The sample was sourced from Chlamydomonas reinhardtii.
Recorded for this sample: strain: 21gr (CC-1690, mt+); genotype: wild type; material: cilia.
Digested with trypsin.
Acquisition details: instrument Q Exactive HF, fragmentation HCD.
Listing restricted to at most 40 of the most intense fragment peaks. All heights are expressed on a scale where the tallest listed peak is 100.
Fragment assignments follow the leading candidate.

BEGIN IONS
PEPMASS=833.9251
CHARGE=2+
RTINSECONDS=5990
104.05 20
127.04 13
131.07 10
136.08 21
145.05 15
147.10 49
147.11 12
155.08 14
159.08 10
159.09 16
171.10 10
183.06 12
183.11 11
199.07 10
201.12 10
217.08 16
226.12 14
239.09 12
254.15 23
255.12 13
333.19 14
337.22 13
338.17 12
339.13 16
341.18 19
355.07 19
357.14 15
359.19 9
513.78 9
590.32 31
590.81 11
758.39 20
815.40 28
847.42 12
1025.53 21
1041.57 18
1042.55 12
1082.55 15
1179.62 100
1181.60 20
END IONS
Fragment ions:
147.11  y(1)
333.19  y(2)
758.39  y(6)
815.40  y(7)
1025.53  y(9)
1082.55  y(10)
1179.62  y(11)
590.32  y(11)++
159.08  b(2)
359.19  b(4)
254.15  b(3)-H2O
341.18  b(4)-H2O
155.08  internal-PG
183.11  internal-SI-H2O
199.07  internal-SE-H2O
201.12  internal-SI
217.08  internal-SE
226.12  internal-PQ
159.09  imm(W)
Peptide call: ASISEPGPLGPQAEWK
Confidence: confident, 99%
Also possible: -
Precursor mass error: -0.4 ppm
Bonds covered: 9 of 15
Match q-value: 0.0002
Protein match: Uncharacterized protein (CHLRE_06g275250v5, A0A2K3DNL9)
Location: 532-547
Species: Chlamydomonas reinhardtii
Measured neutral mass: 1665.836 Da